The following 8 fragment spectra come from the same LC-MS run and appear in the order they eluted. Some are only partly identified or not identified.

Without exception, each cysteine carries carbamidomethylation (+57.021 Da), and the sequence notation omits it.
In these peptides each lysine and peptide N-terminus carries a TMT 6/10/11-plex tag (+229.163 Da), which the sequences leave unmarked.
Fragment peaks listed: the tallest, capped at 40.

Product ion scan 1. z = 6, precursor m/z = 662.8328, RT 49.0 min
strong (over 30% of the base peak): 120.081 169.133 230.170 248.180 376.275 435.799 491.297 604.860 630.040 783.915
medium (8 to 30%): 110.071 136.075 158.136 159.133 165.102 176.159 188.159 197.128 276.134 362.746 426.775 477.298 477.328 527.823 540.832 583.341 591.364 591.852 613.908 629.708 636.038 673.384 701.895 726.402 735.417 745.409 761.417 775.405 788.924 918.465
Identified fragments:
whole tag	230.17
immonium F	120.08
b9++	783.92
y1	376.28
b4++	491.30
y3++	435.80
int(PV-CO)	169.13
b6++	604.86
b5++	540.83
y8-H3PO4++	701.90
immonium H	110.07
b3++	426.78
immonium Y	136.08
y6-H3PO4++	591.85
y5-H3PO4++	527.82
y13-H3PO4++	918.47
b9-NH3++	775.41
b8++	726.40
b2++	362.75
y9-H3PO4++	745.41
y10-H3PO4++	788.92
y7-H3PO4++	673.38
int(PV)	197.13
int(FQ)	276.13
Likeliest peptide: KHQEVQDQDPVFQGSDSSGYQS(+79.97)DHKK with an M+1 precursor (probable, 90%)

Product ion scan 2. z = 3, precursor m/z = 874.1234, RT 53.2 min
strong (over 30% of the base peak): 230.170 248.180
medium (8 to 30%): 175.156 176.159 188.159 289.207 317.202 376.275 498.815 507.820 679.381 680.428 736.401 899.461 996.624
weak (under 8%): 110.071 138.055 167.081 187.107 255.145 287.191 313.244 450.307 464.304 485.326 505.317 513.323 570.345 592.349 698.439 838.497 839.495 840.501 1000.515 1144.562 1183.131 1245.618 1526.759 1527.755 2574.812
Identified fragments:
whole tag	230.17
b6-H2O++	498.82
b1	317.20
y1	376.28
y5	736.40
a1	289.21
y6	899.46
b6-H2O	996.62
b6++	507.82
y4	679.38
y3	592.35
b3	513.32
y9	1144.56
a3	485.33
y2	505.32
b5++	464.30
int(PVGKS)	698.44
y7	1000.52
b4	570.35
y10	1245.62
Likeliest peptide: SPVGKSPPS(+79.97)TGSTYGSSQ(+0.98)K (probable, 90%)

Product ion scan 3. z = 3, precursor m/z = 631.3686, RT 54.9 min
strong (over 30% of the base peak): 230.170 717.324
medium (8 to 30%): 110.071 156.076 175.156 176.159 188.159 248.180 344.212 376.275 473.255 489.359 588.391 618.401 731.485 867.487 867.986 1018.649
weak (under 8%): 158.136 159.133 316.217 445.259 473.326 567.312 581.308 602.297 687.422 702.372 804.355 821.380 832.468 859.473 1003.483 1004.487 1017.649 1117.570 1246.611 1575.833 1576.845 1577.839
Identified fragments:
whole tag	230.17
b4	717.32
y1	376.28
y2	489.36
b1	344.21
y3	618.40
b2	473.26
y6++	588.39
y4	731.49
a2	445.26
b5	804.36
b3	602.30
b6++	581.31
a1	316.22
b8++	702.37
int(SKIE)	687.42
Likeliest peptide: NEEDSKIELK (secure, 99%)

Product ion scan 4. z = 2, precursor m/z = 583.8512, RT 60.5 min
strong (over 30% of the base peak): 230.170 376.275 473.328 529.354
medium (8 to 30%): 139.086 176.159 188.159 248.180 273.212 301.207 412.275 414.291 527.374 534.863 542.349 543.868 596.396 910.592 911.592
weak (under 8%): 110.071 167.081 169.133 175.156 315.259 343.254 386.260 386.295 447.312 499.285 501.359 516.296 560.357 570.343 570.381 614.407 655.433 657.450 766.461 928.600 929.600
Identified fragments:
whole tag	230.17
y4	529.35
y3-H2O	412.28
b6-H3PO4++	447.31
a1	315.26
b1	343.25
Likeliest peptide: LLT(+79.97)VVRR with an M+1 precursor (uncertain, 50%)

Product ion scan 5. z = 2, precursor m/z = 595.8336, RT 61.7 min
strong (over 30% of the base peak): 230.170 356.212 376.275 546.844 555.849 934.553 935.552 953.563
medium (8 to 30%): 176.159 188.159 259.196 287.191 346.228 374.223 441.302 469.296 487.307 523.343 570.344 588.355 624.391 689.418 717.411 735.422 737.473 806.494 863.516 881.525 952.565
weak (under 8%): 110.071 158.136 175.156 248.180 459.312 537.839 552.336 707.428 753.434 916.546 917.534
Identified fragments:
whole tag	230.17
prec-H3PO4++	546.84
b2-H3PO4	356.21
y5	624.39
b1	287.19
b3-H3PO4	469.30
a1	259.20
y6	737.47
y7-H3PO4	806.49
Likeliest peptide: GS(+79.97)LPPRVR (favoured, 65%)

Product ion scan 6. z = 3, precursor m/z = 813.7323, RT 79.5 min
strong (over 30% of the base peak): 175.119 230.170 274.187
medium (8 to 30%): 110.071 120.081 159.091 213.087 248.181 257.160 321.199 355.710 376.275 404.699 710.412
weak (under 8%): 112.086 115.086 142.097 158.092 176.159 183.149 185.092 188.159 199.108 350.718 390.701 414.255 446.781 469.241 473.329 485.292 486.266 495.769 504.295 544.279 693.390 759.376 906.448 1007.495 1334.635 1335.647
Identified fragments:
y2	274.19
whole tag	230.17
y1	175.12
b5-H3PO4++	355.71
immonium W	159.09
int(PD)	213.09
y2-NH3	257.16
immonium F	120.08
b4++	321.20
b5-H3PO4	710.41
b5++	404.70
y11 isotope	1335.65
b3	485.29
y7	906.45
y4-NH3	469.24
immonium R-NH3	112.09
y1-NH3	158.09
y11	1334.64
y8	1007.50
b8-H2O++	544.28
y6	759.38
b2	414.26
b8-H3PO4++	504.30
int(SP)	185.09
int(PT)	199.11
y4	486.27
Likeliest peptide: PSARS(+79.97)PLSPTETFSWPDVR (secure, 99%)

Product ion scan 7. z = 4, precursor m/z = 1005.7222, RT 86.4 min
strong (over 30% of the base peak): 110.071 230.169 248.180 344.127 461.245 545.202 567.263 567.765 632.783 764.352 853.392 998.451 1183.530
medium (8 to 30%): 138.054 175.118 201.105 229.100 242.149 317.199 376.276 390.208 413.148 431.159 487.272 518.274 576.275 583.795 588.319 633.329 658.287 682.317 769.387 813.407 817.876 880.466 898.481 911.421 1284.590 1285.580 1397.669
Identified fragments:
y5	461.25
immonium H	110.07
whole tag	230.17
int(PMD)	344.13
b8++ isotope	567.77
b8++	567.26
y12	1183.53
y10	998.45
b14-H2O++	853.39
b9++	632.78
int(PMDSN)	545.20
y8	764.35
b10++	682.32
b4-H3PO4	588.32
b9-H3PO4++	583.80
int(PM-CO)	201.11
y9	911.42
int(PM)	229.10
int(PMDSNL)	658.29
b8-H3PO4++	518.27
y6	576.28
b7-H3PO4	898.48
y1	175.12
b14-H3PO4++	813.41
y13	1284.59
int(IQ)	242.15
int(PMDS)	431.16
y4	390.21
b10-H3PO4++	633.33
b3-H3PO4	487.27
y14	1397.67
b1	317.20
b13-H2O++	817.88
Likeliest peptide: STS(+79.97)TPNVHMVSTTAPMDSNLIQLTGQSFSTDAAGSR with an M+1 precursor (uncertain, 40%); STST(+79.97)PNVHMVSTTAPMDSNLIQLTGQSFSTDAAGSR with an M+1 precursor (outside chance, 35%); ST(+79.97)STPNVHMVSTTAPMDSNLIQLTGQSFSTDAAGSR with an M+1 precursor (outside chance, 15%)
The doubt is over which residue is modified.

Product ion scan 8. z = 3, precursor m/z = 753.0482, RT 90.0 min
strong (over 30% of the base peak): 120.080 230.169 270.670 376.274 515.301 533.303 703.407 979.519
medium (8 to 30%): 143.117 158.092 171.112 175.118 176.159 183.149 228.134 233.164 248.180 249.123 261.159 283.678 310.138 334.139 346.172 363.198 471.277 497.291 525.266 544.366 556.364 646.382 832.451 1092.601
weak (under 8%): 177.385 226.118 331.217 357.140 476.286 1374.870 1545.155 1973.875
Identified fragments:
b3-H3PO4	515.30
immonium F	120.08
whole tag	230.17
y7	703.41
y9	979.52
y5	533.30
y10	1092.60
y3	363.20
y1	175.12
y8	832.45
int(LF-CO)	233.16
y3-NH3	346.17
int(FEG)	334.14
int(GL-CO)	143.12
int(LF)	261.16
int(GL)	171.11
int(GLG)	228.13
int(PPD)	310.14
y6	646.38
y1-NH3	158.09
b1	331.22
y4	476.29
int(PDSG)	357.14
Likeliest peptide: TTT(+79.97)PPDSGVLFEGLGISTR (favoured, 75%); TT(+79.97)TPPDSGVLFEGLGISTR (outside chance, 20%)
The doubt is over which residue is modified.

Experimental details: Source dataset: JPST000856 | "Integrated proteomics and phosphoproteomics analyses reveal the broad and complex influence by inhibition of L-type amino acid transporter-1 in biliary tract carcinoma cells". Species sampled: Homo sapiens. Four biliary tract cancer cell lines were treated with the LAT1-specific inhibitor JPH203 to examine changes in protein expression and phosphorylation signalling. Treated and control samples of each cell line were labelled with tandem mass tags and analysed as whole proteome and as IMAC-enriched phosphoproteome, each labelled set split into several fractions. Experimental condition: strain: KKU-213; material: biliary tract cancer cells; extract: IMAC phosphopeptide enrichment. The protease used was trypsin. Data were collected on Q Exactive.